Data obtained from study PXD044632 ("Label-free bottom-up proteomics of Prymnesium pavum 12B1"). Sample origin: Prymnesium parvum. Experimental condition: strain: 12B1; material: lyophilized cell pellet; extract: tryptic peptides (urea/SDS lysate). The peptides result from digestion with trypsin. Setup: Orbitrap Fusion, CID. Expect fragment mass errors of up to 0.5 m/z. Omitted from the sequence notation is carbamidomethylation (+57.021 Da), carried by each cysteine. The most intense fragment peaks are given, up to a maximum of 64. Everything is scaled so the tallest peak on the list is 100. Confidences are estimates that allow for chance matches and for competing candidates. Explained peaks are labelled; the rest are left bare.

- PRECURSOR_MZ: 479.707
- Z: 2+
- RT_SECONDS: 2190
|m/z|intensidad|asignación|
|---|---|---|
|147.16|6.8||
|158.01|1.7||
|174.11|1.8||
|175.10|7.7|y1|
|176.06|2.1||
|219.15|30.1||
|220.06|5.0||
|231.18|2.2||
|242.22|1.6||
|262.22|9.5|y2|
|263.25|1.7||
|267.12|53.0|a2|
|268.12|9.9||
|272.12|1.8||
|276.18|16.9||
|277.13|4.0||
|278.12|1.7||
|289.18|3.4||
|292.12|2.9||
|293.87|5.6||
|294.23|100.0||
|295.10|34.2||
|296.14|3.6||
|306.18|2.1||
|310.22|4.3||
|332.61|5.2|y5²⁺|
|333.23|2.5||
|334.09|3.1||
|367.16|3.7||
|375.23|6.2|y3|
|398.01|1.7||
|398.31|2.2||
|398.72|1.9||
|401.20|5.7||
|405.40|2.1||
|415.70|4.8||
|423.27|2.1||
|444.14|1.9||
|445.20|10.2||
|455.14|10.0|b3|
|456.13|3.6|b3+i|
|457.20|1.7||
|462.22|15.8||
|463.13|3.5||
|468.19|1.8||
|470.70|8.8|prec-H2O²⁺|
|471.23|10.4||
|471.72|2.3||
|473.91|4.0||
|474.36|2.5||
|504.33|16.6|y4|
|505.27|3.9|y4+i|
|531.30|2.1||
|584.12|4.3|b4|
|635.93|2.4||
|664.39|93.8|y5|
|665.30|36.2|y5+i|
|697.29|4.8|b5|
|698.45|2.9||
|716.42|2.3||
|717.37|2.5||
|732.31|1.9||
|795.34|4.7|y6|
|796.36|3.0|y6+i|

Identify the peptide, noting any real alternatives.
1) YMCEISR (confidence 0.99)

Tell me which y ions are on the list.
y1, y2, y3, y4, y5 and y6.

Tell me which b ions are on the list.
b3, b4 and b5.

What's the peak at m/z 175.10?
m/z 175.10 is y1: the last residue (R), charge 1+.

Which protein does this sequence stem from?
fructose-bisphosphatase (AB1Y20_004651, A0AB34IX64), residues 56 to 62.